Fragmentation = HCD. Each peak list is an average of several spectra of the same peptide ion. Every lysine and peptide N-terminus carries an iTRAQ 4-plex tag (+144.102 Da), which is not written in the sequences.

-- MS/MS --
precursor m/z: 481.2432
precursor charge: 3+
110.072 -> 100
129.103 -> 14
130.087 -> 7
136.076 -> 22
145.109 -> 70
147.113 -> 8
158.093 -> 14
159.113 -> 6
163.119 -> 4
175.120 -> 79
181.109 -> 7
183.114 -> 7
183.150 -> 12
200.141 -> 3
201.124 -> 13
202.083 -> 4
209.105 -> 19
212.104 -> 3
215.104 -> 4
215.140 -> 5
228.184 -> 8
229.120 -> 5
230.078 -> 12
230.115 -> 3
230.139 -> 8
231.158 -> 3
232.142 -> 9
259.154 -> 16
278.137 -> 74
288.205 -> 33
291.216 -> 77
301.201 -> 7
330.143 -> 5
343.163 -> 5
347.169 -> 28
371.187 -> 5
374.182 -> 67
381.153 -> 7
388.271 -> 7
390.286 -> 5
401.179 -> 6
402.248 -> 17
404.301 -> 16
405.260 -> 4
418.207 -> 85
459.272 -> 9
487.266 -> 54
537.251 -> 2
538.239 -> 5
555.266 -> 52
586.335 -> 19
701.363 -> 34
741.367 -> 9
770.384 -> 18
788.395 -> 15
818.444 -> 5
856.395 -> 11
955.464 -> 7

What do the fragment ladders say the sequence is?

From precursor m/z 481.2432 and charge 3+, the neutral mass comes to 1440.708 Da.

y ladder, starting at 19.018 for water plus a proton, read from the C-terminus:
y1 175.120: +156.102 = R
y3 347.169: +172.049 = a gap, perhaps D + G
y4 418.207: +71.038 = A
y5 555.266: +137.059 = H
y7 741.367: +186.101 = a gap, perhaps S + V
y8 856.395: +115.028 = D
y9 955.464: +99.069 = V
Subtract the last y ion from the whole peptide (MH+): 486.25 = unidentified residues

Here is the b series, read from the N-terminus and starting from a proton (1.007):
b1 259.154: +258.147 = N with the terminal +144.10
b2 374.182: +115.028 = D
b3 487.266: +113.084 = L/I
b4 586.335: +99.069 = V
b5 701.363: +115.028 = D
b6 788.395: +87.032 = S

Joining the ladders at b 788.395 and y 555.266: 99.06 = V

Reading, N- to C-terminus: NDLVDSVHA[172.049 Da]R (unresolved stretches are given as masses). Any L could be I.

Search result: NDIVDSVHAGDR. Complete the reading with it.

172.049 = GD (calculated 172.048)
Total: 1440.708 Da calculated, 1440.708 Da from the precursor.

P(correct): 99%
Ion assignments:
110.072 H immonium
145.109 tag ion
158.093 y1-NH3
175.120 y1
181.109 HA-CO internal
201.124 DI-CO internal
209.105 HA internal
215.104 VD internal
229.120 DI internal
231.158 a1
259.154 b1
278.137 y5 2+
330.143 y3-NH3
347.169 y3
371.187 y7 2+
374.182 b2
381.153 HAGD internal
401.179 y4-NH3
418.207 y4
459.272 a3
487.266 b3
537.251 y5-H2O
538.239 y5-NH3
555.266 y5
586.335 b4
701.363 b5
741.367 y7
770.384 b6-H2O
788.395 b6
856.395 y8
955.464 y9